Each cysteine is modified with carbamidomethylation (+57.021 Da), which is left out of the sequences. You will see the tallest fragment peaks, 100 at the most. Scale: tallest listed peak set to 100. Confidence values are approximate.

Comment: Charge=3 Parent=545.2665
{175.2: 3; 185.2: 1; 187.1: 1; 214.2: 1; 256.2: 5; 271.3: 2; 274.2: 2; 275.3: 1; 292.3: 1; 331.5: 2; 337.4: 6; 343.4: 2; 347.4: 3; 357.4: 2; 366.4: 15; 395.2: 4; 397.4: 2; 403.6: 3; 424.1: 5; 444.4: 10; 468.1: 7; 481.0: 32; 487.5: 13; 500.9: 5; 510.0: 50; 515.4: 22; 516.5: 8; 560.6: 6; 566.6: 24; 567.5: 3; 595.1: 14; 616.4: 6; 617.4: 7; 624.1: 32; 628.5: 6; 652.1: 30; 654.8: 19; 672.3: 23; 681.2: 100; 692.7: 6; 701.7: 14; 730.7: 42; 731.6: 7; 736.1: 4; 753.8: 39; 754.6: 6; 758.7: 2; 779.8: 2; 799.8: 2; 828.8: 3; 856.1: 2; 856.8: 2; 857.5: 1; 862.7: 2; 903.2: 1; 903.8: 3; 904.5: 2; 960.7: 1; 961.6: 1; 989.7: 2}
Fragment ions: 175.2 = y1 +R, 961.6 = y8, 481.0 = y8++, 510.0 = y9++ +G, 753.8 = y15++, 256.2 = b3 +(fo)-VGA, 337.4 = b8++, 730.7 = b15++
ID: (fo)-VGASASDGSVCVLDLR
How sure: fairly high
Chemical formula: C66H112N20O26S
Theoretical neutral mass: 1632.7777 Da
Precursor mass error: -0.0 ppm
Matched intensity: 28%
Bonds covered: 5 of 15
Observed mass: 1632.778 Da

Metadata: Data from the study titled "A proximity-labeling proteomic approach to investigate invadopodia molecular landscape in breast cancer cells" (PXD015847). The sample material stems from Homo sapiens. Conditions of this sample: strain: MDA-MB-231; material: cells; extract: avidin pulldown of biotinylated proteins. Enzymatic digestion was performed using trypsin. Mass spectrometer: LTQ Orbitrap Velos. Fragment tolerance: 0.5 m/z.